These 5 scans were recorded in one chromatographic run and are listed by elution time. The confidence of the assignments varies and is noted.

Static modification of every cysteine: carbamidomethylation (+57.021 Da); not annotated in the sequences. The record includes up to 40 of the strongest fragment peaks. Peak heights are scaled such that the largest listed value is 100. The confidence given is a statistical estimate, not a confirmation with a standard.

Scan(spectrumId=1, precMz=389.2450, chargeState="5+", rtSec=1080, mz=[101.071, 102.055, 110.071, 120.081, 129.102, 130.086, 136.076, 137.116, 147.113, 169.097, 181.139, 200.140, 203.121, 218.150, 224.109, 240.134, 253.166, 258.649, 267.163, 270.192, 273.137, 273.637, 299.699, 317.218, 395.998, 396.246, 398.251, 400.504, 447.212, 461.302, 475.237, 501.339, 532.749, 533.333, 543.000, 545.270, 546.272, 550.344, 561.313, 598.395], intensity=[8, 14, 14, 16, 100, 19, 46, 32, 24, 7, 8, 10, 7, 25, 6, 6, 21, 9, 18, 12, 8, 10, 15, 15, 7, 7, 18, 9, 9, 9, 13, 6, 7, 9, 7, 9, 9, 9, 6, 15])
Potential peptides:
1. LRQYAEKKAKKPALVAK (prob. 0.99)
Explained intensity: 61% | Cleavages seen: 8 of 16
Labelled peaks: y_1+ +K = 147.113 | y_2+ +A = 218.150 | y_3+ +V = 317.218 | y_5+ +AL = 501.339 | y_6+ +P = 598.395 | y_6++ = 299.699 | y_13+++ = 461.302 | b_2+ +LR = 270.192 | b_3+ +Q = 398.251 | b_4+ +Y = 561.313 | y_1-H2O+ = 129.102 | y_1-NH3+ = 130.086 | y_2-H2O+ = 200.140 | b_2-NH3+ = 253.166 | immonium Q = 101.071 | immonium E = 102.055 | immonium Y = 136.076

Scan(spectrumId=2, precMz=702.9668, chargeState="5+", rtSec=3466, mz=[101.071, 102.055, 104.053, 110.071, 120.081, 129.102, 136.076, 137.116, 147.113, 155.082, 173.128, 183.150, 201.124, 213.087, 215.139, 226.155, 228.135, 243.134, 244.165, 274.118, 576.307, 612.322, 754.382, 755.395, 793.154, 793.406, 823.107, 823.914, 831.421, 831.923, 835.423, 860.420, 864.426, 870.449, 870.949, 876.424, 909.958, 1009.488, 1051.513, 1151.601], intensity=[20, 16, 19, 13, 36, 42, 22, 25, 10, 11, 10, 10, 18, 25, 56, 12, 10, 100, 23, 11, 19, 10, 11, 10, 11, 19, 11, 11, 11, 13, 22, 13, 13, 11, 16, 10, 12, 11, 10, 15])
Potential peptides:
1. LEVPDMNIRGPKVDVNAPDVQAPDWHLKMPK with an M+1 precursor (prob. 0.30)
2. LEVPDMNIRGPKVDVN(+0.98)APDVQAPDWHLKMPK (prob. 0.10)
3. LEVPDMNIRGPKVDVNAPDVQ(+0.98)APDWHLKMPK (prob. 0.10)
4. LEVPDMN(+0.98)IRGPKVDVNAPDVQAPDWHLKMPK (prob. 0.10)
Labelled peaks for the first candidate: y_1+ +K = 147.113 | y_2+ +P = 244.165 | y_9+ = 1151.601 | y_9++ = 576.307 | y_14++ = 831.421 | b_2+ +LE = 243.134 | y_1-H2O+ = 129.102 | y_2-H2O+ = 226.155 | a_2+ = 215.139 | immonium Q = 101.071 | immonium E = 102.055 | immonium M = 104.053 | immonium H = 110.071 | y_14++ M+1 = 831.923

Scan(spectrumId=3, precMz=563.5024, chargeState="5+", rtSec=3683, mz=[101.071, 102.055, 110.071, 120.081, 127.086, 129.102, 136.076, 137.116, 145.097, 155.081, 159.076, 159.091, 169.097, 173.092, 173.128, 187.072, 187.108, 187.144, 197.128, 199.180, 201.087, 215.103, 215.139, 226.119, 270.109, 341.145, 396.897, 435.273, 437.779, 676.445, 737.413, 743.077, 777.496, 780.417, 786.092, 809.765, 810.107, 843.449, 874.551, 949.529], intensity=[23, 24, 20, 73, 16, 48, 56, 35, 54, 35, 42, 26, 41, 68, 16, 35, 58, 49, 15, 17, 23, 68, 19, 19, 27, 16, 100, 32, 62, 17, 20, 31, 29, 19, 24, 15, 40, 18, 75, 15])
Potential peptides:
1. VDATAETDLAKRFDVSGYPTLKIFR (prob. 0.90)
Explained intensity: 66% | Cleavages seen: 10 of 24
Labelled peaks: y_3+ +IFR = 435.273 | y_5+ +LK = 676.445 | y_6+ +T = 777.496 | y_7+ +P = 874.551 | y_7++ = 437.779 | y_16++ = 949.529 | y_19+++ +TDL = 743.077 | y_20+++ +E = 786.092 | y_21+++ +A = 809.765 | y_22+++ +T = 843.449 | b_2+ +VD = 215.103 | a_2+ = 187.108 | int(AT-CO) = 145.097 | int(AT-H2O) = 155.081 | int(DA-CO) = 159.076 | int(AT) = 173.092 | int(DA) = 187.072 | int(TL-CO) = 187.144 | int(TL-H2O) = 197.128 | int(AE) = 201.087 | int(TL) = 215.139 | immonium E = 102.055 | immonium F = 120.081 | immonium Y = 136.076

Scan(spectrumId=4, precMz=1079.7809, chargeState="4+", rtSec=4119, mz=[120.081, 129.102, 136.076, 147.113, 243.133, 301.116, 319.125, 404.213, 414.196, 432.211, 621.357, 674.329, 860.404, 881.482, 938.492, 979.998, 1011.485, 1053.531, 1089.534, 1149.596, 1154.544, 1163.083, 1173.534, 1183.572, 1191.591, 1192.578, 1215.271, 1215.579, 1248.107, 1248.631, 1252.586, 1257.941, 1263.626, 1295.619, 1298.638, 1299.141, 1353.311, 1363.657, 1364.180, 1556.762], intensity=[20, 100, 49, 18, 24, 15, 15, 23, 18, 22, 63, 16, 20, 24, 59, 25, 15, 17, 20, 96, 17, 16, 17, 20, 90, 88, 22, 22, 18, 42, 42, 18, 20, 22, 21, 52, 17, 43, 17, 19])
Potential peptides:
1. SSSGLLEWESKSDALETLGFLN(+0.98)HYQMKNPNGPYPYTLK (prob. 0.40)
2. SSSGLLEWESKSDALETLGFLNHYQMKNPNGPYPYTLK with an M+1 precursor (prob. 0.30)
3. SSSGLLEWESKSDALETLGFLNHYQ(+0.98)MKNPNGPYPYTLK (prob. 0.15)
Labelled peaks for the first candidate: y_1+ +K = 147.113 | y_5+ = 621.357 | y_7+ +PY = 881.482 | y_8+ +G = 938.492 | y_10+ +PN = 1149.596 | y_11+ +N = 1263.626 | y_21++ = 1248.631 | y_22++ +T = 1299.141 | y_23++ +E = 1363.657 | y_27++ = 1556.762 | y_32+++ = 1257.941 | y_33+++ +L = 1295.619 | b_4+ = 319.125 | b_5+ +L = 432.211 | b_7+ +LE = 674.329 | b_8+ +W = 860.404 | b_22++ = 1183.572 | y_1-H2O+ = 129.102 | y_19-H2O++ = 1154.544 | b_4-H2O+ = 301.116 | b_5-H2O+ = 414.196 | a_5+ = 404.213 | int(LE) = 243.133 | immonium F = 120.081 | immonium Y = 136.076

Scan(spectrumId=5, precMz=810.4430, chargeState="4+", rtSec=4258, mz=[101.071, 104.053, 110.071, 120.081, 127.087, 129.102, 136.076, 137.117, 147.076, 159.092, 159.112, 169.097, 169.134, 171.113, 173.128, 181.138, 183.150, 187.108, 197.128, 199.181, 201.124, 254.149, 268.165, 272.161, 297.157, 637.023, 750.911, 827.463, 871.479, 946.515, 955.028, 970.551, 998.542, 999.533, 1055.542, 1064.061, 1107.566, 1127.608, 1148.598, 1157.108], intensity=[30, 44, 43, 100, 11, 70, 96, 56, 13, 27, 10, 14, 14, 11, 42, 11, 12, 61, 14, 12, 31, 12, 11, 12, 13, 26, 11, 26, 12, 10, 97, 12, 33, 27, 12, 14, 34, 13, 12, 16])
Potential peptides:
1. ISALQSAGVVVSMSPAQLGTTIYKEFEKRK (prob. 0.90)
Explained intensity: 75% | Cleavages seen: 9 of 29
Labelled peaks: y_8+ = 1127.608 | y_16++ = 955.028 | y_16+++ = 637.023 | y_17++ +S = 998.542 | y_18++ +M = 1064.061 | y_19++ +S = 1107.566 | y_20++ +V = 1157.108 | b_2+ +IS = 201.124 | b_3+ +A = 272.161 | b_9+ = 827.463 | y_1-H2O+ = 129.102 | y_16-NH3++ = 946.515 | y_18-NH3++ = 1055.542 | y_20-NH3++ = 1148.598 | b_3-H2O+ = 254.149 | a_2+ = 173.128 | int(VS-CO) = 159.112 | int(PA) = 169.097 | int(LG) = 171.113 | int(VS) = 187.108 | int(PAQ) = 297.157 | immonium Q = 101.071 | immonium M = 104.053 | immonium F = 120.081 | immonium Y = 136.076

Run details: The sample comes from Homo sapiens. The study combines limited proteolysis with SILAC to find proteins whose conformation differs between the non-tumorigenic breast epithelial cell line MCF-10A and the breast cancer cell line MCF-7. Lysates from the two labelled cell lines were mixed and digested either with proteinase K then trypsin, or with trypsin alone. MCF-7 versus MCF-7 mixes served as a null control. Conditions of this sample: strain: MCF-7; material: cell lysate; method: SILAC, Q Exactive; silac pair: MCF-7 vs MCF-7 control. Digestion enzyme: trypsin. Precursor fragmentation: HCD.